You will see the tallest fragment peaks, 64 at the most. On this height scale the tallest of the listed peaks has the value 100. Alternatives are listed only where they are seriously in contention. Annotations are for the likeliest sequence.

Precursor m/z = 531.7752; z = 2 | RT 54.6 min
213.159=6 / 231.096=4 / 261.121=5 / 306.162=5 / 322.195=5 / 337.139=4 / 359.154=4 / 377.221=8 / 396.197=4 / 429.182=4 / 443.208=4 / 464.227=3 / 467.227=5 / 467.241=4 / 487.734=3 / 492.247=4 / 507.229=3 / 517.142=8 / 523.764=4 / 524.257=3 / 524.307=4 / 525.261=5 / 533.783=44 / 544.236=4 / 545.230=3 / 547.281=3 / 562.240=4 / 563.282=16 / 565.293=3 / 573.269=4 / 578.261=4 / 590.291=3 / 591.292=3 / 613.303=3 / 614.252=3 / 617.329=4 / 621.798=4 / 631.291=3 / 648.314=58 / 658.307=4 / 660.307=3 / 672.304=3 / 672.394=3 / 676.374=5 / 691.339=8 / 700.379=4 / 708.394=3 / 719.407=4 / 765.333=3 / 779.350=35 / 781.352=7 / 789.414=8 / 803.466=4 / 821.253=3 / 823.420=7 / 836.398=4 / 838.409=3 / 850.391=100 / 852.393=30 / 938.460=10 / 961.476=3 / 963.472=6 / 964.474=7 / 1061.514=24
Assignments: 306.162 is y2, 648.314 is y5, 779.350 is y6, 850.391 is y7, 963.472 is y8, 213.159 is b2, 631.291 is y5-NH3
Candidates:
  VIAMDNIMR	almost certain
Chemical formula: C44H79N13O13S2
Monoisotopic mass: 1061.5362 Da
Matched intensity: 38%
Bond coverage: 5 of 8
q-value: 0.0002

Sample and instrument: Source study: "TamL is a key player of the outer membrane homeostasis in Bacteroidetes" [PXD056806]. The sample analysed here came from Flavobacterium johnsoniae. The sample: medium: CYE medium. The protein sample was treated with trypsin for digestion. The mass spectrometer used for acquisition was timsTOF Pro.